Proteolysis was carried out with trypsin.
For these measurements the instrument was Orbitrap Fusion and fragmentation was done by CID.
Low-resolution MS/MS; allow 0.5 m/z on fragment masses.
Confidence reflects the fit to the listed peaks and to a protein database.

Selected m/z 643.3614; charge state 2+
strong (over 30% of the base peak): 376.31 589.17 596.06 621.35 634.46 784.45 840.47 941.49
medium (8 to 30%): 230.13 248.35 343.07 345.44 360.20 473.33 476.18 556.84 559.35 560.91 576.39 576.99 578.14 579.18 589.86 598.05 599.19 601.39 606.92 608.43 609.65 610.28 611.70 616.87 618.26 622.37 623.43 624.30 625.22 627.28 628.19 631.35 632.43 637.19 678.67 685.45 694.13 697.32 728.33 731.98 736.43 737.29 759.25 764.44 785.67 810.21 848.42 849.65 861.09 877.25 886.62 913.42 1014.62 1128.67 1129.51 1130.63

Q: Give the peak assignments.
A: b(2) 476.18, b(3) 589.17, parent-H2O 2+ 634.46, y(6) 697.32, b(6) 913.42, y(8) 941.49, b(7) 1014.62

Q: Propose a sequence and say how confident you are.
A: [TMT6plex]-DMLPNLTPR
Reliability: almost certain

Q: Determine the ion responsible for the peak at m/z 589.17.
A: Assignment for m/z 589.17: b(3), i.e. the first 3 residues (DML), charge 1+.